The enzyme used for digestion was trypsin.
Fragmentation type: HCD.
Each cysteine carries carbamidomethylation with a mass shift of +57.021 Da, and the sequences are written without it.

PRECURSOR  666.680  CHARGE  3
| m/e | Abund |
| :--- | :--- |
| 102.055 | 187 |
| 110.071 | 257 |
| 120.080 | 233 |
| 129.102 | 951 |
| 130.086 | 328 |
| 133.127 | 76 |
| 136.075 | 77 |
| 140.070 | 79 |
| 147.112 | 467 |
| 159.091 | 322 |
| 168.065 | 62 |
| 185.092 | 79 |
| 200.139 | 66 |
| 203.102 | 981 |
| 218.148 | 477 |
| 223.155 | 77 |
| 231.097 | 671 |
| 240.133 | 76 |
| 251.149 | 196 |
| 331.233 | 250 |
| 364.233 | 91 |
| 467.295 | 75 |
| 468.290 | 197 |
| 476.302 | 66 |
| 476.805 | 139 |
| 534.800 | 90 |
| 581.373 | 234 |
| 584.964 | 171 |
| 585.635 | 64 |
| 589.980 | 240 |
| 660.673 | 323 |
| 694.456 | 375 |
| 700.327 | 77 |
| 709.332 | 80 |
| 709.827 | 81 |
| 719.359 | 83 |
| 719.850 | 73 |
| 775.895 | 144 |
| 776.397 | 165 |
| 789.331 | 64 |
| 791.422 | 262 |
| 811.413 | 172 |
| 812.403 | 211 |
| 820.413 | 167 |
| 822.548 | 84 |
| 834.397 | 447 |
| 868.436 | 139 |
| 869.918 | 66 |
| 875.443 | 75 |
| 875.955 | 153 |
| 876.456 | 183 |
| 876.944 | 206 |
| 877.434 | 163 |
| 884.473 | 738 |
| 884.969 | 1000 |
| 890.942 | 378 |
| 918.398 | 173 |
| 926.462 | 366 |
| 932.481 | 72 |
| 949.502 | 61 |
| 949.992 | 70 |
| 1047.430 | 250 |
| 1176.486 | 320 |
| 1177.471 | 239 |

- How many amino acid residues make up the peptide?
  A total of 16 residues.

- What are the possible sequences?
  TEWSREEEEKLLHLAK [99%]

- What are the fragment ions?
  y14++ isotope 884.969
a2 203.102
y1-H2O 129.102
y14++ 884.473
b2 231.097
y2 218.148
y1 147.112
b13++ 834.397
b14++ 890.942
y6 694.456
b15++ 926.462
y1-NH3 130.086
prec-H2O+++ 660.673
immonium W 159.091
b9 1176.486
y13++ 791.422
immonium H 110.071
y3 331.233
b8 1047.430
y14+++ 589.980
y5 581.373
y4 468.290
int. LH 251.149
immonium E 102.055
y14-NH3++ isotope 876.456
b7 918.398
y14-NH3++ 875.955
int. LLH 364.233
y7 822.548
b11++ 709.332
b11-H2O++ 700.327
int. LH-CO 223.155
y8-H2O++ 467.295
y8++ 476.302
y2-H2O 200.139